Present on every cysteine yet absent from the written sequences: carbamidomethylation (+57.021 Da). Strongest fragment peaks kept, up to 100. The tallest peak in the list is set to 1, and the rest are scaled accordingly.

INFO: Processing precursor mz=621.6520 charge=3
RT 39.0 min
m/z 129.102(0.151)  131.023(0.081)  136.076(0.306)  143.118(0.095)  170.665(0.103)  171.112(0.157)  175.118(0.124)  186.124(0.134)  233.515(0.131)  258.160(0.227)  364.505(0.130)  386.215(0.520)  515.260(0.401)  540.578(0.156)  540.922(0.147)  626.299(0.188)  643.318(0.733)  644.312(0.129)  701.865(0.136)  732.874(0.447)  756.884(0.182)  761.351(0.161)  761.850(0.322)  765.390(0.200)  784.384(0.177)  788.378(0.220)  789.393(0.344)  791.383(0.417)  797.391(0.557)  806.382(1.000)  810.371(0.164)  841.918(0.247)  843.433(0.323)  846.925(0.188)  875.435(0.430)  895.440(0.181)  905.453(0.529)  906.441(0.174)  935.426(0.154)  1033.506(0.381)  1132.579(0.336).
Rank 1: LGVEM[Oxidation]GKVQVYQEPNR
ID confidence: firm, 99%
Mods: oxidation on M5 | Molecular formula: C80H131N23O26S | Monoisotopic mass: 1861.9356 Da | Mass error: -0.8 ppm | Matched intensity: 65% | Protein: Phosphoribosyl pyrophosphate synthase-associated protein 2 (PRPSAP2, O60256) | Residues: 42-57
Ions assigned: immonium Y (136.08), a2 (143.12), b2 (171.11), y1 (175.12), internal-GK (186.12), y3 (386.22), y4 (515.26), y5-NH3 (626.30), y5 (643.32), y12^2 (732.87), y13-CH4SO^2 (765.39), y6-H2O (788.38), y13^2 (797.39), y6 (806.38), y15-CH4SO^2 (843.43), y14^2 (846.93), y15^2 (875.44), y7 (905.45), y8 (1033.51), y9 (1132.58)

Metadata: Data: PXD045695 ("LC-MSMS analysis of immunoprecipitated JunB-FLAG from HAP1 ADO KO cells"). Sample origin: Homo sapiens. Recorded for this sample: strain: HAP1; material: cells; genotype: ADO knockout, transfected with JUNB-FLAG plasmid; health: chronic myelogenous leukemia derived cell line; treatment: non-targeting control siRNA; dose: 25 nM siRNA; medium: IMDM; extract: JUNB-FLAG immunoprecipitation (Flag-Trap), Arg-C digest. Spectra were acquired by HCD fragmentation; the instrument was Orbitrap Eclipse.